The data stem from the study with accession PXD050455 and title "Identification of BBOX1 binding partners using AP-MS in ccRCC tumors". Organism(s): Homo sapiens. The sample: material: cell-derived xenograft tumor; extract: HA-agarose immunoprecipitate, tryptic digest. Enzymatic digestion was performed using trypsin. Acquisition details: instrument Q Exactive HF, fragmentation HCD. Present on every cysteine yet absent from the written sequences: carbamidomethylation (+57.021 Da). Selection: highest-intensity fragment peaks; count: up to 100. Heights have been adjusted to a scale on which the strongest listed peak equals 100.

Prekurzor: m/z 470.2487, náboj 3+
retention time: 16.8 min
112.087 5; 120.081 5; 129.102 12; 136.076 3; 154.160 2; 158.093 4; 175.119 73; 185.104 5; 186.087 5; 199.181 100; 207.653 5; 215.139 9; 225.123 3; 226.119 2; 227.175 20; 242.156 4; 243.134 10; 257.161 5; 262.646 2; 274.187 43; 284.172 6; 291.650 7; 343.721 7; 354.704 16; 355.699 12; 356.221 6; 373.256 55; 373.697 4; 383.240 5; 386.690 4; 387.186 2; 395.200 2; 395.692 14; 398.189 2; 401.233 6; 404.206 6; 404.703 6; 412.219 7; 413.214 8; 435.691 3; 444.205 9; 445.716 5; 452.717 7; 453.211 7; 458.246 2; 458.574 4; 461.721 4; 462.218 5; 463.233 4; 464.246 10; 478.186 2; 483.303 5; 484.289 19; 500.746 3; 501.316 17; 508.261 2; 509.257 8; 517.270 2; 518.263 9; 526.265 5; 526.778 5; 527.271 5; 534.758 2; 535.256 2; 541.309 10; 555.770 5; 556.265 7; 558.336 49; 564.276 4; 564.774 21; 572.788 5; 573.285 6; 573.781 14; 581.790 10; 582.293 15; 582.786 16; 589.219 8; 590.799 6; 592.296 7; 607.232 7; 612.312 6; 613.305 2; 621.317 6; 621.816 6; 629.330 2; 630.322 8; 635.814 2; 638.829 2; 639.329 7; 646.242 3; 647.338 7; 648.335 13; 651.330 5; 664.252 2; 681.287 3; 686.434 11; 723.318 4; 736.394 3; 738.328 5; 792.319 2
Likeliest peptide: IIELDDKGQVVR with an aluminium ion in place of three protons (+23.958 Da) (unlocalised)
Match probability: 0.90
Source protein: Gamma-butyrobetaine dioxygenase (BBOX1, O75936)
Protein positions: 277-288
Taxon: Homo sapiens
Observed mass: 1407.724 Da
Interpreted peaks: 199.181 a_2, 175.119 y_1, 373.256 y_3, 558.336 y_5, 274.187 y_2, 227.175 b_2, 484.289 y_4-17, 501.316 y_4, 582.786 y_10-18(2+), 648.335 y_11(2+), 686.434 y_6, 541.309 y_5-17, 464.246 precursor-18(3+), 243.134 internal IE, 518.263 y_9-18(2+), 215.139 internal IE-28, 413.214 y_7(2+), 639.329 y_11-18(2+), 343.721 y_6(2+), 404.703 y_7-17(2+), 404.206 y_7-18(2+), 356.221 b_3, 186.087 internal GQ, 527.271 y_9(2+), 257.161 y_2-17, 112.087 imm. R-17, 445.716 b_8-18(2+), 483.303 y_4-18, 462.218 y_8-17(2+), 461.721 y_8-18(2+), 723.318 b_6, 158.093 y_1-17, 225.123 internal IE-18